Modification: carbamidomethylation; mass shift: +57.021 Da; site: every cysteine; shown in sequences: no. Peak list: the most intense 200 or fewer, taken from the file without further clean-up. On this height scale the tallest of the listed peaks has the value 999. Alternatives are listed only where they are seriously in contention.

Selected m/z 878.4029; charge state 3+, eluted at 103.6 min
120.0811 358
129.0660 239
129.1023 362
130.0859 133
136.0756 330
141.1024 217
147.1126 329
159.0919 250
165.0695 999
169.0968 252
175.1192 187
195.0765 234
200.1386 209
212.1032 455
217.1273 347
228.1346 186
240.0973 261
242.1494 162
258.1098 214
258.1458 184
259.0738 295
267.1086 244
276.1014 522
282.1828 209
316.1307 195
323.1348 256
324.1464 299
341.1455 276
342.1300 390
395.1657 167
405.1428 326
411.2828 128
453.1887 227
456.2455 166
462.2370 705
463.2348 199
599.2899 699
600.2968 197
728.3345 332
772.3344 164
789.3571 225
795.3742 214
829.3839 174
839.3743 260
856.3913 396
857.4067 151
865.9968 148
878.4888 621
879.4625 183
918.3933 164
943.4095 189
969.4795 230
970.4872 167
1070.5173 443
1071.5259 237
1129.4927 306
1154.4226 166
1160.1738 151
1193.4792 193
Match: M(+15.99)QEQYRPEDIEQTIQEHWEK, 0.99
Mods: oxidation on M1
Formula: C113H169N31O40S
Mass error: +0.2 ppm
Protein: Leucine--tRNA ligase (leuS, B4EV14)
Observed mass: 2632.187 Da
Order taken from the database: Q4-D9, I10-Q12, W18-E19
What each peak is: 129.1023 = y1-H2O; 130.0859 = y1-NH3; 136.0756 = Imm-Y; 147.1126 = y1; 159.0919 = Imm-W; 212.1032 = b2-CH4SO; 258.1458 = y2-H2O; 259.0738 = b2-NH3; 276.1014 = b2; 341.1455 = b3-CH4SO; 342.1300 = PED internal; 395.1657 = QEH internal; 405.1428 = b3; 453.1887 = EHW internal; 462.2370 = y3; 599.2899 = y4; 600.2968 = y4 M+1; 728.3345 = y5; 829.3839 = y19+++; 839.3743 = y6-NH3; 856.3913 = y6; 969.4795 = y7; 970.4872 = y7 M+1; 1070.5173 = y8; 1071.5259 = y8 M+1; 1129.4927 = b9-CH4SO; 1193.4792 = b9

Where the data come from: The study's record names Candida albicans and Proteus mirabilis HI4320. Conditions of this sample: strain: HI4320; medium: KBM cell culture medium; treatment: none (unconditioned medium); time: 5 h. The peptides result from digestion with trypsin. Acquisition instrument: Q Exactive HF.